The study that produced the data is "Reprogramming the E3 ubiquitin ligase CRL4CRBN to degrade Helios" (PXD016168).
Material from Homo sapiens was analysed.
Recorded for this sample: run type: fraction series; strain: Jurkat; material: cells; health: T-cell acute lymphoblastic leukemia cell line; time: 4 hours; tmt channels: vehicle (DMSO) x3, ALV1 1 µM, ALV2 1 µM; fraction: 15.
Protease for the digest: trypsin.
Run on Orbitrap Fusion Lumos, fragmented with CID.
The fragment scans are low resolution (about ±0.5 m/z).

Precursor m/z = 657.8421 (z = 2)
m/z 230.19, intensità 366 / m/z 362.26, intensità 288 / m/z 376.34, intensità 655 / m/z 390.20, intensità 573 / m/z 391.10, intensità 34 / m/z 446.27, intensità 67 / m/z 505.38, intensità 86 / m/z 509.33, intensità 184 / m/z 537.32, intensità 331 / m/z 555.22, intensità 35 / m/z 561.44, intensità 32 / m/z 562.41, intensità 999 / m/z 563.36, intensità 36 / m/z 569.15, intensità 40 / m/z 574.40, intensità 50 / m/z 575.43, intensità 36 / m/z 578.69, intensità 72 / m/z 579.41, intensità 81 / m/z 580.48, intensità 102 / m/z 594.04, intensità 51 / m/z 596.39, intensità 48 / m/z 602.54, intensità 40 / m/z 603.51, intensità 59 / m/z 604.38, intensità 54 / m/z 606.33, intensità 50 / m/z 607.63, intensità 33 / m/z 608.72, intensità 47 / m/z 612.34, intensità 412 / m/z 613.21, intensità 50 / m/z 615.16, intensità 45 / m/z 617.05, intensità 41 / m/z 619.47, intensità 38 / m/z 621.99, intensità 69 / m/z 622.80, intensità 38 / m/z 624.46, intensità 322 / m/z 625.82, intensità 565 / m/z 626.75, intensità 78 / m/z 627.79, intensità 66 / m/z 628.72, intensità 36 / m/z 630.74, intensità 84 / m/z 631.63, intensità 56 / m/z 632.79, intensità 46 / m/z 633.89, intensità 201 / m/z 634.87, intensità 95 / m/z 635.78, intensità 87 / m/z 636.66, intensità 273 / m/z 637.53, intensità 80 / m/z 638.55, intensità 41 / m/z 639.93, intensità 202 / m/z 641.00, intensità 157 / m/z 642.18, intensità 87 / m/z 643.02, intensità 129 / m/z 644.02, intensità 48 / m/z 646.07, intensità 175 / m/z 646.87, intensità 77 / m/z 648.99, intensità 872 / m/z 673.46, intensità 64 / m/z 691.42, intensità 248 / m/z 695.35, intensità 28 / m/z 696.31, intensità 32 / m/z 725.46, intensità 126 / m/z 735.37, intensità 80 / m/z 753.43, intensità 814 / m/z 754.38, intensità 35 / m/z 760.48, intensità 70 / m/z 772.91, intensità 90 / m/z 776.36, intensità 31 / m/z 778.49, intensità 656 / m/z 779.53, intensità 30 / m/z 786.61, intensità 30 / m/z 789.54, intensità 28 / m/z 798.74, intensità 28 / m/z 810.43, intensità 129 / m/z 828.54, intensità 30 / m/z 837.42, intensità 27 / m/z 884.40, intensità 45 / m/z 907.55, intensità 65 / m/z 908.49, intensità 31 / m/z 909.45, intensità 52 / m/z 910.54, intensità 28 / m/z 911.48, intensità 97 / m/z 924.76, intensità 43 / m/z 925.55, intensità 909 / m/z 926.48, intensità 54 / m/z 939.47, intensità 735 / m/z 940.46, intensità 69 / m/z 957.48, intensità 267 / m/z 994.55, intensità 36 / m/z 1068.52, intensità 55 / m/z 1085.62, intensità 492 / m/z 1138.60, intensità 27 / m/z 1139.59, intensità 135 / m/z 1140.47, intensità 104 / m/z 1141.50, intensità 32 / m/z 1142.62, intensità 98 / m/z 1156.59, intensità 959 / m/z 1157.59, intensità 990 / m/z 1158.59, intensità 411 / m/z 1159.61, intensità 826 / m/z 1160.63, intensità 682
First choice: [TMT6plex]-C[Carbamidomethyl]FSEGEK[TMT6plex], 0.99
Modifications: a TMT 6/10/11-plex tag on the N-terminus, carbamidomethylation on C1 and a TMT 6/10/11-plex tag on K7 | Molecular formula: C51[13C]8H93N11[15N]2O18S | Monoisotopic mass: 1313.6691 Da | Precursor mass error: +0.4 ppm | Bonds covered: 6 of 6 | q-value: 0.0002 | Protein's organism: Homo sapiens
Explained peaks: 376.34 is y1 +K[TMT6plex], 505.38 is y2 +E, 562.41 is y3 +G, 691.42 is y4 +E, 778.49 is y5 +S, 925.55 is y6 +F, 390.20 is b1 +[TMT6plex]-C[Carbamidomethyl], 537.32 is b2 +F, 624.46 is b3 +S, 753.43 is b4 +E, 810.43 is b5 +G, 939.47 is b6 +E, 673.46 is y4-H2O, 760.48 is y5-H2O, 907.55 is y6-H2O, 606.33 is b3-H2O, 735.37 is b4-H2O, 362.26 is a1, 509.33 is a2, 596.39 is a3, 725.46 is a4, 911.48 is a6, 648.99 is parent-H2O(2+), 391.10 is b1+i, 563.36 is y3+i, 754.38 is b4+i, 779.53 is y5+i, 926.48 is y6+i, 940.46 is b6+i